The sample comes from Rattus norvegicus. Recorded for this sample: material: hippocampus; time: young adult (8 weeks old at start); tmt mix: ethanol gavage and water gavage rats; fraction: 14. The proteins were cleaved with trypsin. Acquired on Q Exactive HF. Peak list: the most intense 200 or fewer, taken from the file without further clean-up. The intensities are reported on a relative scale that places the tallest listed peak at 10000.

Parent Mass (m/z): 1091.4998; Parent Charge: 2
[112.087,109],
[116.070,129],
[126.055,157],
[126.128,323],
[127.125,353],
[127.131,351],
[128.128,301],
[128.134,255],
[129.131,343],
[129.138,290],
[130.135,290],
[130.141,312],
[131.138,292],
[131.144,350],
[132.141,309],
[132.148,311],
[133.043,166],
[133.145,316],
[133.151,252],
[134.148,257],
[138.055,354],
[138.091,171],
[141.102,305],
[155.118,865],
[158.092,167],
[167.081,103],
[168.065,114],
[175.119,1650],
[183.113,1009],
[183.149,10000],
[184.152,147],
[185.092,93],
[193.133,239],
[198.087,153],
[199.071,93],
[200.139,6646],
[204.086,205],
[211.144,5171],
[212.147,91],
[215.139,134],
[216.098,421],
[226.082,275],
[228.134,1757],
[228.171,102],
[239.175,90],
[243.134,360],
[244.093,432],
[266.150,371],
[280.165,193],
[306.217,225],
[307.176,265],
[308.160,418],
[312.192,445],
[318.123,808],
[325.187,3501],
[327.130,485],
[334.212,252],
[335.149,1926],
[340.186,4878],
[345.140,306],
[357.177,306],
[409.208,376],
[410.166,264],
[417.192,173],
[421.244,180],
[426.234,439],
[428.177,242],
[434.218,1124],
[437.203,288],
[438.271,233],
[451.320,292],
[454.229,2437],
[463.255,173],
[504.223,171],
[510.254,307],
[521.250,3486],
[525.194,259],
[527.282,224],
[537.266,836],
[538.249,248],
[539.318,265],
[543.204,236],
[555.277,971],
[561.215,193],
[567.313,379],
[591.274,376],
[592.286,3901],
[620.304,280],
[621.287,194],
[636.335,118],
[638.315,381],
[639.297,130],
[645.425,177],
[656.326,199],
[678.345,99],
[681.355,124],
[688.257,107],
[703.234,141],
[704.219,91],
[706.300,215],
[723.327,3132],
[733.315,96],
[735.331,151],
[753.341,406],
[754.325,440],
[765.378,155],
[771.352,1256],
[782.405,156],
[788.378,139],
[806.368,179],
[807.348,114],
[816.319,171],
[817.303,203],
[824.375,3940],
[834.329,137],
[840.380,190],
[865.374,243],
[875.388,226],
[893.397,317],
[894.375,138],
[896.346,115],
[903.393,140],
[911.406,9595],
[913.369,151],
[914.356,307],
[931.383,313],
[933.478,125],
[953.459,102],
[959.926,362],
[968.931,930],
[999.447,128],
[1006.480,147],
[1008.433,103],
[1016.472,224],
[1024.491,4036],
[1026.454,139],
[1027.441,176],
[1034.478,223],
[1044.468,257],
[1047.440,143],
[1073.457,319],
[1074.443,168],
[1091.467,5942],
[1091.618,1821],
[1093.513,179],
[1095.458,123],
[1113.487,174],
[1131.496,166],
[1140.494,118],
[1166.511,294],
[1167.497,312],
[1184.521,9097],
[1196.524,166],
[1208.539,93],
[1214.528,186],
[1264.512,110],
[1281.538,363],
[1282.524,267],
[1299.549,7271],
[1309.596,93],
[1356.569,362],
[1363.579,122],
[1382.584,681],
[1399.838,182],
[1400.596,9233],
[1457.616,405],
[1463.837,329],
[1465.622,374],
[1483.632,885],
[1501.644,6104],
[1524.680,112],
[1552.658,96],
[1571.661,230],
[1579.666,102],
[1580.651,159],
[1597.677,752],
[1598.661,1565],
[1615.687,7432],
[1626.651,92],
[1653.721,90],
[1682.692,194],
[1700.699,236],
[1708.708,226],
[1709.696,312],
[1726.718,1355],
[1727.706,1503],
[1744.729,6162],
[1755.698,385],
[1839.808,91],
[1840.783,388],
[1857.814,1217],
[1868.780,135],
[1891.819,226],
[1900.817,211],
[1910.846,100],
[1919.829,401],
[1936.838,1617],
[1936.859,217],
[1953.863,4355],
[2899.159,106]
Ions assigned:
y1: 175.119
y2: 335.149
y3: 434.218
y4: 521.250
y5: 592.286
y6: 723.327
y7: 824.375
y8: 911.406
y9: 1024.491
y10: 1184.521
y11: 1299.549
y12: 1400.596
y13: 1501.644
y14: 1615.687
y15: 1744.729
y16: 1857.814
y18 2+: 1034.478
b2: 228.134
b3: 325.187
b4: 438.271
b5: 567.313
b6: 681.355
b7: 782.405
y1-NH3: 158.092
y2-NH3: 318.123
y3-NH3: 417.192
y4-NH3: 504.223
y6-NH3: 706.300
y7-H2O: 806.368
y7-NH3: 807.348
y8-H2O: 893.397
y8-NH3: 894.375
y9-H2O: 1006.480
y10-H2O: 1166.511
y10-NH3: 1167.497
y11-H2O: 1281.538
y11-NH3: 1282.524
y12-H2O: 1382.584
y13-H2O: 1483.632
y14-H2O: 1597.677
y14-NH3: 1598.661
y15-H2O: 1726.718
y16-H2O: 1839.808
y16-NH3: 1840.783
y17-H2O: 1936.859
y17-H2O 2+: 968.931
b3-H2O: 307.176
b3-NH3: 308.160
b4-NH3: 421.244
b7-NH3: 765.378
b10-H2O: 1140.494
a2: 200.139
a5: 539.318
LP-CO internal: 183.149
NT-H2O internal: 198.087
LP internal: 211.144
IE-CO internal: 215.139
NT internal: 216.098
EN-H2O internal: 226.082
IE internal: 243.134
EN internal: 244.093
ENT-H2O internal: 327.130
PIE internal: 340.186
ENT internal: 345.140
IEN internal: 357.177
PIEN internal: 454.229
PIENT internal: 555.277
PIENTT internal: 656.326
imm. R-NH3: 112.087
imm. C(cam): 133.043
reporter ion: 126.128
reporter ion: 127.125
reporter ion: 127.131
reporter ion: 128.128
reporter ion: 128.134
reporter ion: 129.131
reporter ion: 129.138
reporter ion: 130.135
reporter ion: 130.141
reporter ion: 131.138
reporter ion: 131.144
reporter ion: 132.141
reporter ion: 132.148
reporter ion: 133.145
reporter ion: 133.151
reporter ion: 134.148
LP-CO internal isotope: 184.152
LP internal isotope: 212.147
Hits:
  NLPIENTTDC(+57.02)LSTMASVC(+57.02)R (prob. 0.99)
Mods: carbamidomethylation on C10 and carbamidomethylation on C18; Calculated monoisotopic mass: 2180.9864 Da; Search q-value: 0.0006; Protein match: Fam49b protein (Cyrib, B2GUZ9); Protein positions: 214-232